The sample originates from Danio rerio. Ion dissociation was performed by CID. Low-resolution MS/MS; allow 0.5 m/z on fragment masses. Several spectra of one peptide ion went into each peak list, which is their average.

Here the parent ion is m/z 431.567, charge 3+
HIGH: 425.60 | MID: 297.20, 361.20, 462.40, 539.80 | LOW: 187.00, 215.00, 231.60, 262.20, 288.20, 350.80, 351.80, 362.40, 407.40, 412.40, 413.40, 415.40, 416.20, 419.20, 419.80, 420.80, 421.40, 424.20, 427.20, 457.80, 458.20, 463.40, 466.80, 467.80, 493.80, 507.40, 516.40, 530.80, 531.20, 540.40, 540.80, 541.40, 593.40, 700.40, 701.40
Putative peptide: TIKDLEMTVSR, 0.99
Molecular formula: C54H97N15O19S
Intensity explained: 64%
Order not fixed by the main ion series: T1-I2, K3-E6, S10-R11
Assignments:
425.60  parent-H2O+++
539.80  y9++
462.40  y4+
297.20  y5++
361.20  y3+
700.40  b6+
262.20  y2+
593.40  y5+
701.40  b6+ 13C
215.00  b2+
463.40  y4+ 13C
362.40  y3+ 13C